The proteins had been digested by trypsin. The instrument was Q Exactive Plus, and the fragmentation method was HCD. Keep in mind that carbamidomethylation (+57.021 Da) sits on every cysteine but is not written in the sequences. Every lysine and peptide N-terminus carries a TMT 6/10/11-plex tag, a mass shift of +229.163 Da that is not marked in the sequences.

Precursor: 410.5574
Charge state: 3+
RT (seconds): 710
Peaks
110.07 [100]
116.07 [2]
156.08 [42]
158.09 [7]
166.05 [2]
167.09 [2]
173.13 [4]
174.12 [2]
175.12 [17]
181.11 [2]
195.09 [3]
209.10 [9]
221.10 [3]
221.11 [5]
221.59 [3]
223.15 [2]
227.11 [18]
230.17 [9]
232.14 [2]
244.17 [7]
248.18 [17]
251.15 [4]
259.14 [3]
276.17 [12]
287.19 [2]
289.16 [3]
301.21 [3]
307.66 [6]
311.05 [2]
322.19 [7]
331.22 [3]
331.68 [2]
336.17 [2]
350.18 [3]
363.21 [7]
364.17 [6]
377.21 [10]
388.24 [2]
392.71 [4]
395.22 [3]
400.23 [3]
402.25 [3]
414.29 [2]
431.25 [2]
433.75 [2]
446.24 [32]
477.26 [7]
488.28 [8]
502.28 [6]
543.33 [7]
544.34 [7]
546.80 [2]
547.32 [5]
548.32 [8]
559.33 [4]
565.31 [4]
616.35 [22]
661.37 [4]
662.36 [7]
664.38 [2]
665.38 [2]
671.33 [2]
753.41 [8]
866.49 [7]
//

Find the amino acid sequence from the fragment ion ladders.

Precursor m/z 410.5574 at 3+ works out to 1228.650 Da neutral mass.

y-ion ladder, read starting at the C-terminus, from H2O plus a proton (19.018):
y1 156.08: +137.06 = H
y2 227.11: +71.03 = A
y3 364.17: +137.06 = H
y4 477.26: +113.09 = L/I
y6 671.33: +194.07 = a gap that fits G + H (order open)
Final y -> MH+: 558.33 = a gap that this step does not resolve

In the b series, reading runs from the N-terminus and begins at a proton (1.007):
b1 331.22: +330.21 = T with the terminal +229.16
b2 446.24: +115.02 = D
b3 559.33: +113.09 = L/I
b4 616.35: +57.02 = G
b5 753.41: +137.06 = H
b6 866.49: +113.08 = L/I
From the last b ion to the whole peptide (MH+ - H2O): 345.16 = a gap that this step does not resolve

TDIGHLHAH is the matched peptide, and its calculated mass is 1228.652 Da. The masses do not tell L from I, so that choice is not read from the ladders.

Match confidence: 99%
Fragment annotation: 110.07 -> H immonium | 156.08 -> y1 | 446.24 -> b2 | 616.35 -> b4 | 227.11 -> y2 | 377.21 -> b5++ | 230.17 -> intact tag | 209.10 -> y2-H2O | 753.41 -> b5 | 866.49 -> b6 | 477.26 -> y4 | 322.19 -> internal-LHA | 307.66 -> y5++ | 364.17 -> y3 | 502.28 -> b7++ | 392.71 -> y7++ | 251.15 -> internal-HL | 559.33 -> b3 | 331.22 -> b1 | 195.09 -> internal-GH | 336.17 -> y6++ | 671.33 -> y6 | 167.09 -> internal-GH-CO | 433.75 -> b6++ | 223.15 -> internal-HL-CO